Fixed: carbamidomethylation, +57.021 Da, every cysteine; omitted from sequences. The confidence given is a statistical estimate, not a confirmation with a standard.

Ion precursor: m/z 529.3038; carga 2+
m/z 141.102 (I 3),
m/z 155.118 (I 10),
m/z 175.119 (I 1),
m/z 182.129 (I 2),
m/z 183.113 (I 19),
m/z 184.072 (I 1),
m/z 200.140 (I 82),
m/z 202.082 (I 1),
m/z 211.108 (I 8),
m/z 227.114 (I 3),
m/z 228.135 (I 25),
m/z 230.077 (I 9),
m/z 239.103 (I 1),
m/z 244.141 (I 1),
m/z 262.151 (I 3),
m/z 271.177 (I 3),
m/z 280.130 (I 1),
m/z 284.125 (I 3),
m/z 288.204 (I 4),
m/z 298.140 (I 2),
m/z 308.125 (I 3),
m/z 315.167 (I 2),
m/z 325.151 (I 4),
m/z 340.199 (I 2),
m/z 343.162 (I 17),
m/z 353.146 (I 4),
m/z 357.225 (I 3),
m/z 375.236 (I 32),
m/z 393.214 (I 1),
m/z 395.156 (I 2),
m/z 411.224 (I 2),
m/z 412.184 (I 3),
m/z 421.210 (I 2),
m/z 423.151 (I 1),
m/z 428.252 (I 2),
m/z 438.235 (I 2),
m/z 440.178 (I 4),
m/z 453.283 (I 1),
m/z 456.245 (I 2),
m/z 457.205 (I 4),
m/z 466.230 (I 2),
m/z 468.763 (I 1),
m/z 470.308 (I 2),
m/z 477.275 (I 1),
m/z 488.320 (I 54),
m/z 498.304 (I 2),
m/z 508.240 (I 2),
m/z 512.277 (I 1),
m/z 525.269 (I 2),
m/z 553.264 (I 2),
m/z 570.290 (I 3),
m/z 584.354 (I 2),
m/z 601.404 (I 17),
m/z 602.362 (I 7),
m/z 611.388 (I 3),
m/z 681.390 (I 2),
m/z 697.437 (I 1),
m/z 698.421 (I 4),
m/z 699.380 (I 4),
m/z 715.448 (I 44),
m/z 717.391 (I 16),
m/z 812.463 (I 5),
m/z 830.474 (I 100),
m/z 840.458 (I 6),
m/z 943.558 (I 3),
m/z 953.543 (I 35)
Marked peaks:
288.204  y2
375.236  y3
488.320  y4
601.404  y5
715.448  y6
830.474  y7
943.558  y8
228.135  b2
343.162  b3
457.205  b4
570.290  b5
271.177  y2-NH3
357.225  y3-H2O
470.308  y4-H2O
697.437  y6-H2O
698.421  y6-NH3
812.463  y7-H2O
211.108  b2-NH3
325.151  b3-H2O
440.178  b4-NH3
553.264  b5-NH3
200.140  a2
315.167  a3
202.082  internal-DN-CO
230.077  internal-DN
244.141  internal-SR
428.252  internal-NIIS
456.245  internal-LDNI
Best match: NLDNIISRL - 99%
Modified residues: none
Elemental formula: C45H80N14O15
Monoisotopic mass: 1056.5928 Da
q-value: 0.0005
Neutral mass: 1056.593 Da
Order not shown by the fragments: R8-L9

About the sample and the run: The analysed material came from Caenorhabditis elegans. The sample: strain: syp-4::ha(ie29); gfp::cosa-1(meIs8); genotype: HA-tagged SYP-4, GFP-tagged COSA-1; material: meiotic nuclei from germline; time: young adult (48 hours after L1); medium: peptone-enriched nematode growth medium with E. coli OP50; treatment: bait: anti-HA antibody (SYP-4::HA); extract: anti-HA immunoprecipitation, in-gel digestion. Proteolysis was carried out with chymotrypsin.